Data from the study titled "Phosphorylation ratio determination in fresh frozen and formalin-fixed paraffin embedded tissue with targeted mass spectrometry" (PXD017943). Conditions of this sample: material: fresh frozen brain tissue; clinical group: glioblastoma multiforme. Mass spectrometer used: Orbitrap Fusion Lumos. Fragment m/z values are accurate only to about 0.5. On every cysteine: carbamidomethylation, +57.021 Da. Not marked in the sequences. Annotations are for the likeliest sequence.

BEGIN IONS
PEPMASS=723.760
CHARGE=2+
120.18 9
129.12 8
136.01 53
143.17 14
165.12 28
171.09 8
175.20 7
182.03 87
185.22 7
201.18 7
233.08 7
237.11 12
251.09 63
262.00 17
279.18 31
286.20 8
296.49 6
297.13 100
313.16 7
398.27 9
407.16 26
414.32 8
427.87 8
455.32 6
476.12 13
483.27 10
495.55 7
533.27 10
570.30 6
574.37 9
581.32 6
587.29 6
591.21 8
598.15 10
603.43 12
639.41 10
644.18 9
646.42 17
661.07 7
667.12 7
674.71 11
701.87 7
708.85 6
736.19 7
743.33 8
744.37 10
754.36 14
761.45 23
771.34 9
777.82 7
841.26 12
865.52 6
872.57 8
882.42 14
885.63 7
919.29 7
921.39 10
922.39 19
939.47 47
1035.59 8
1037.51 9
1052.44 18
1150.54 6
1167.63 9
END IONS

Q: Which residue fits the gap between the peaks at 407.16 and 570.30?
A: Observed difference: 163.14. Matching residue: tyrosine (Y). Residue mass: 163.06.

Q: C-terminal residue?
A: Tyrosine [Y].

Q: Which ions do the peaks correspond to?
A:
182.03	y1 +Y
297.13	y2 +D
279.18	b2 +DY
407.16	b3 +Q
570.30	b4 +Y
1037.51	b8
639.41	b5-H3PO4
754.36	b6-H3PO4
882.42	b7-H3PO4
939.47	b8-H3PO4
1052.44	b9-H3PO4
1167.63	b10-H3PO4
251.09	a2
674.71	precursor-H3PO4++
136.01	Y immonium

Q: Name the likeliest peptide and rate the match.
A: DYQYS[Phospho]DQGIDY (confidence 0.99)

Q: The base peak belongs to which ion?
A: For m/z 297.13, the assignment is y2: the last 2 residues (DY), charge 1+.